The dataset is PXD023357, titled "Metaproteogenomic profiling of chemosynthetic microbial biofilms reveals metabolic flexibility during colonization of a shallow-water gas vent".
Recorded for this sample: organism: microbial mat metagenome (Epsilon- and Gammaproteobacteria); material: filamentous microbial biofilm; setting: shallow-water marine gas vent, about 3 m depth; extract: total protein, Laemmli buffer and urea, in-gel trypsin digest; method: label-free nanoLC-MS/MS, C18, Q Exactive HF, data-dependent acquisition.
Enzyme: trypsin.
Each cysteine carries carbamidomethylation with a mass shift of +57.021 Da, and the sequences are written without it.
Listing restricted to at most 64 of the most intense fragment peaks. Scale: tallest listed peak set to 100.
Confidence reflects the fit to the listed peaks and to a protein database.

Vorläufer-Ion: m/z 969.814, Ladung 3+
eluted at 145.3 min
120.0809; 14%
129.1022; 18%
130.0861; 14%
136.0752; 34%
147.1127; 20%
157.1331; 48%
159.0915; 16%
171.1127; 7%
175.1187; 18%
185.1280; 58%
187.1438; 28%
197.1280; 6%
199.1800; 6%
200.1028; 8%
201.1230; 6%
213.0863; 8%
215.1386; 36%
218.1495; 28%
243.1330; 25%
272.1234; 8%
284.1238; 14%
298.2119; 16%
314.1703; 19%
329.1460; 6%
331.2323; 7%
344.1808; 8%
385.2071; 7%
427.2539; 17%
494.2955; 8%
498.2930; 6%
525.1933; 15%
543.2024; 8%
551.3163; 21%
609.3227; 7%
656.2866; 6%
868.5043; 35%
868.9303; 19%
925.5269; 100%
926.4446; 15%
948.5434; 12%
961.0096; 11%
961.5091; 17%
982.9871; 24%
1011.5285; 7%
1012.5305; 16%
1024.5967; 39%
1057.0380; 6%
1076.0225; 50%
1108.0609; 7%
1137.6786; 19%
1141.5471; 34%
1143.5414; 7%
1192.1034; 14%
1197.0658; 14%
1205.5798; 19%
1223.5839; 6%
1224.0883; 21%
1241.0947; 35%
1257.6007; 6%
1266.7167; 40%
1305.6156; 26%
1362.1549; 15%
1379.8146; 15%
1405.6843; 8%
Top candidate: AIIEAQMWLDASWENREEAIGYLAK
Confidence: near certain, 99%
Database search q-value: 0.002
Precursor neutral mass: 2906.420 Da
Fragment assignments:
120.0809; 14% [?]
129.1022; 18% [y1-H2O]
130.0861; 14% [y1-NH3]
136.0752; 34% [Y immonium]
147.1127; 20% [y1]
157.1331; 48% [a2]
159.0915; 16% [W immonium]
171.1127; 7% [int(IG)]
175.1187; 18% [?]
185.1280; 58% [b2]
187.1438; 28% [?]
197.1280; 6% [?]
199.1800; 6% [?]
200.1028; 8% [int(AQ)]
201.1230; 6% [y2-NH3]
213.0863; 8% [?]
215.1386; 36% [int(IE-CO)]
218.1495; 28% [y2]
243.1330; 25% [int(IE)]
272.1234; 8% [?]
284.1238; 14% [?]
298.2119; 16% [b3]
314.1703; 19% [int(IEA)]
329.1460; 6% [int(EAQ)]
331.2323; 7% [y3]
344.1808; 8% [?]
385.2071; 7% [?]
427.2539; 17% [b4]
494.2955; 8% [y4]
498.2930; 6% [b5]
525.1933; 15% [?]
543.2024; 8% [?]
551.3163; 21% [y5]
609.3227; 7% [b6-NH3]
656.2866; 6% [?]
868.5043; 35% [?]
868.9303; 19% [y15 2+]
925.5269; 100% [?]
926.4446; 15% [y16 2+]
948.5434; 12% [?]
961.0096; 11% [?]
961.5091; 17% [?]
982.9871; 24% [y17 2+]
1011.5285; 7% [?]
1012.5305; 16% [?]
1024.5967; 39% [?]
1057.0380; 6% [?]
1076.0225; 50% [y18 2+]
1108.0609; 7% [?]
1137.6786; 19% [?]
1141.5471; 34% [y19 2+]
1143.5414; 7% [?]
1192.1034; 14% [?]
1197.0658; 14% [y20-NH3 2+]
1205.5798; 19% [y20 2+]
1223.5839; 6% [?]
1224.0883; 21% [?]
1241.0947; 35% [y21 2+]
1257.6007; 6% [?]
1266.7167; 40% [?]
1305.6156; 26% [y22 2+]
1362.1549; 15% [y23 2+]
1379.8146; 15% [?]
1405.6843; 8% [?]